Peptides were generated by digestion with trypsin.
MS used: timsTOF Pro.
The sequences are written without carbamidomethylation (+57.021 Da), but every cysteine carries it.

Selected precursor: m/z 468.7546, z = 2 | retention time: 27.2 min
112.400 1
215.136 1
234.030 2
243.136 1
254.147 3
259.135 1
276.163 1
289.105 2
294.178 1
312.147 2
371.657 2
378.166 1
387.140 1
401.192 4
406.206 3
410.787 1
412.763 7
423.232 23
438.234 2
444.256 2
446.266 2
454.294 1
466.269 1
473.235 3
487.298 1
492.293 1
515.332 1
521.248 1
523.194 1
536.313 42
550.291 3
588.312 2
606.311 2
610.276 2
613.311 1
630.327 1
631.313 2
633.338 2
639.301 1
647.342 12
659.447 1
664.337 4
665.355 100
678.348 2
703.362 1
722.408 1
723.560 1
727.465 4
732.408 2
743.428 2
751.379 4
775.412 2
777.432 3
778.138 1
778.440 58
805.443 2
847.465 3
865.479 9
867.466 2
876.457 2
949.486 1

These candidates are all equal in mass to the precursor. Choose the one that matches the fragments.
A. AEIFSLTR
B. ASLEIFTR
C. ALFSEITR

B, peptide ASLEIFTR. Counting the matched b and y ions gives 2 for A, 6 for B and 2 for C.

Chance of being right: 99%
Ion assignments: 276.163 = y(2), 423.232 = y(3), 536.313 = y(4), 665.355 = y(5), 778.440 = y(6), 865.479 = y(7), 259.135 = y(2)-NH3, 406.206 = y(3)-NH3, 647.342 = y(5)-H2O, 847.465 = y(7)-H2O, 254.147 = b(3)-H2O